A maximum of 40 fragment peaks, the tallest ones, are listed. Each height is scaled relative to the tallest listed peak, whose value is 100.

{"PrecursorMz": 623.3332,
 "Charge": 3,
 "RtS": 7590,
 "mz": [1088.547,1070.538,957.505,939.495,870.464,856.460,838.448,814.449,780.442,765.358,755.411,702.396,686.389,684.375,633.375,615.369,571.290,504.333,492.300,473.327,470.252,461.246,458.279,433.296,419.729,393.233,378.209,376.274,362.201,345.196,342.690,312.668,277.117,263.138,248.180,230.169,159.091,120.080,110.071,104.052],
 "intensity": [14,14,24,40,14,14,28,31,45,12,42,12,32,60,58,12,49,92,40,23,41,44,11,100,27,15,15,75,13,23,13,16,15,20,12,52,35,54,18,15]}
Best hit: [TMT6plex]-DPELATTMFEAGK[TMT6plex] - 0.99
Formula: C77[13C]8H136N16[15N]2O26S | Calculated monoisotopic mass: 1866.9803 Da | Precursor error: -1.4 ppm | Bonds covered: 11 of 12 | Source protein: PDZ domain-containing protein (GIPC2, A0ABI7XIZ9) | Protein positions: 262-274 | Protein's organism: Felis catus | Neutral mass: 1866.978 Da | Order not shown by the fragments: P2-E3
Fragment assignments:
y1 376.274
y2 433.296
y3 504.333
y4 633.375
y5 780.442
b1 345.196
b3 571.290
b4 684.375
b5 755.411
b6 856.460
b7 957.505
b8 1088.547
y4-H2O 615.369
b6-H2O 838.448
b7-H2O 939.495
b8-H2O 1070.538
internal FE 277.117
immonium M 104.052
immonium F 120.080
intact tag 230.169

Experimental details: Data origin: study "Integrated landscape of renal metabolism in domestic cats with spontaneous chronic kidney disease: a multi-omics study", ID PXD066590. Sampled organism(s): Felis catus. Sample details: material: kidney cortex. Cleaved with trypsin. The spectra were recorded on Orbitrap Fusion Lumos.